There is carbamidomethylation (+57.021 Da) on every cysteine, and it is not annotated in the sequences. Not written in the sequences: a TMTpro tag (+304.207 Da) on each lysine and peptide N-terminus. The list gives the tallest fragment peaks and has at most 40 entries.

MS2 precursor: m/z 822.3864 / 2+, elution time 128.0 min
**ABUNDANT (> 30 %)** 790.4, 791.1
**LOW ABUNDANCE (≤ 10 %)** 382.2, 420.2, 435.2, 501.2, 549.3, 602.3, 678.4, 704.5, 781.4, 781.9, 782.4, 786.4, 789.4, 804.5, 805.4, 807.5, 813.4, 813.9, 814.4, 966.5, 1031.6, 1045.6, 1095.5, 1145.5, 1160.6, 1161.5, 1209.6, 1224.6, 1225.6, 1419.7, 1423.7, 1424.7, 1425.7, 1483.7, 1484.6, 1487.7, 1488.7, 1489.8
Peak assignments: y4 at 549.3; y5 +E at 678.4; y10 at 1224.6; b1 +D at 420.2; b6 at 966.5; b7 +E at 1095.5; b8 +N at 1209.6; y6-NH3 at 790.4; parent-H2O(2+) at 813.4; y10 isotope at 1225.6
Candidate: DGNM[Oxidation]VEENPYR
Estimated confidence: 0.99
Runners-up: nothing close
Elemental formula: C62[13C]7H107N17[15N]2O25S
Mass error: +0.0 ppm
Explained intensity: 60%
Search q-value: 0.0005
Protein: tRNA (guanine(27)-N(2))-dimethyltransferase (TRMT1L, Q7Z2T5)
Taxon: Homo sapiens
Observed mass: 1642.758 Da

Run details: Sample: Homo sapiens. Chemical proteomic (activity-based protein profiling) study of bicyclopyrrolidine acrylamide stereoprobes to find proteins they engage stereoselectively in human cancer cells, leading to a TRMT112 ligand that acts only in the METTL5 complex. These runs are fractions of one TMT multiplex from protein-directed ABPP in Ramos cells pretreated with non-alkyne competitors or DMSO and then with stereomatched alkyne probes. Digestion protease: trypsin. The spectra were recorded with CID fragmentation. Fragment tolerance: 0.5 m/z.